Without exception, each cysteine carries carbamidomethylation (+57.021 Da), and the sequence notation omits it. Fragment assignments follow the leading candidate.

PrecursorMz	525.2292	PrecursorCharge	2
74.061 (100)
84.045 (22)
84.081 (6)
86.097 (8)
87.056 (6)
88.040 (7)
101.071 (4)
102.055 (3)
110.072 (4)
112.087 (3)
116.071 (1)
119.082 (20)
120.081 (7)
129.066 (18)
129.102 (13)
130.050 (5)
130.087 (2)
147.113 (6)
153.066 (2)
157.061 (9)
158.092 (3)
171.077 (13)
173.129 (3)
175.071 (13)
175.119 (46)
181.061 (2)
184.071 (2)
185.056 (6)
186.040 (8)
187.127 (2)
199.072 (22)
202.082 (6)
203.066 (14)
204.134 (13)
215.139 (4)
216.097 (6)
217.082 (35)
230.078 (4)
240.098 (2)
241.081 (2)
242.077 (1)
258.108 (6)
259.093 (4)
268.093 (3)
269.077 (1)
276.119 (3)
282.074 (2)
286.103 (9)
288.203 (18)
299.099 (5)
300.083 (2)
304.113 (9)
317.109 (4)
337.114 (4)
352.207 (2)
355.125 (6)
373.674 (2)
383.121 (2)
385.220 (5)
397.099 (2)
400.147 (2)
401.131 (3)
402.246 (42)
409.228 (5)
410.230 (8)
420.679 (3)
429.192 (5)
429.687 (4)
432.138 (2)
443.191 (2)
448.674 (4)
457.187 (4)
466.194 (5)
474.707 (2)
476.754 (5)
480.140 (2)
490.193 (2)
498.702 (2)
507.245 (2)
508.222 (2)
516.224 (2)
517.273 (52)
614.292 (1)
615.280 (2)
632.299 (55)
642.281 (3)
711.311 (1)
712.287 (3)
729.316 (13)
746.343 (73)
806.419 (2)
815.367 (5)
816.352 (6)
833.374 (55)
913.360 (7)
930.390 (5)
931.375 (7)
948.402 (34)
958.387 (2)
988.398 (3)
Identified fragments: 74.06 = a(1), 86.10 = imm(L/I), 87.06 = imm(N), 88.04 = imm(D), 112.09 = imm(R-NH3), 158.09 = y(1)-NH3, 175.07 = int N[+0.9840]S-CO, 175.12 = y(1), 184.07 = int SN-H2O, 185.06 = int N[+0.9840]S-H2O, 199.07 = b(2)-H2O, 202.08 = int SN, 203.07 = int N[+0.9840]S, 217.08 = b(2), 230.08 = int ND, 276.12 = a(3), 286.10 = b(3)-H2O, 288.20 = y(2), 299.10 = int N[+0.9840]SN-H2O, 304.11 = b(3), 317.11 = int N[+0.9840]SN, 373.67 = y(6)^2+, 385.22 = y(3)-NH3, 400.15 = b(4)-H2O, 401.13 = b(4)-NH3, 402.25 = y(3), 432.14 = int N[+0.9840]SND, 466.19 = y(8)-NH3^2+, 474.71 = y(8)^2+, 516.22 = parent-H2O^2+, 517.27 = y(4), 614.29 = y(5)-H2O, 632.30 = y(5), 729.32 = y(6)-NH3, 746.34 = y(6), 815.37 = y(7)-H2O, 816.35 = y(7)-NH3, 833.37 = y(7), 930.39 = y(8)-H2O, 931.38 = y(8)-NH3, 948.40 = y(8)
Call: TN[+0.9840]SNDDNIR 99%
Calculated monoisotopic mass: 1048.4421 Da; Explained intensity: 71%; Bond coverage: 8 of 8; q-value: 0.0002; Protein match: THO complex subunit 5 homolog (Thoc5, Q8BKT7); Location: 591-599; Stretches of unproven order: none

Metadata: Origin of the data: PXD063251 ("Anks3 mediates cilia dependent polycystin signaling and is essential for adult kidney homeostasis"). The sample derives from Mus musculus. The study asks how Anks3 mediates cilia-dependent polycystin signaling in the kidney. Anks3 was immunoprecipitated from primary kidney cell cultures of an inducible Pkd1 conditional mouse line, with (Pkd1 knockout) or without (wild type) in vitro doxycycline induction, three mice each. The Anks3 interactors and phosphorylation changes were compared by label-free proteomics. The protease used was trypsin. Analysis was carried out on Q Exactive Plus.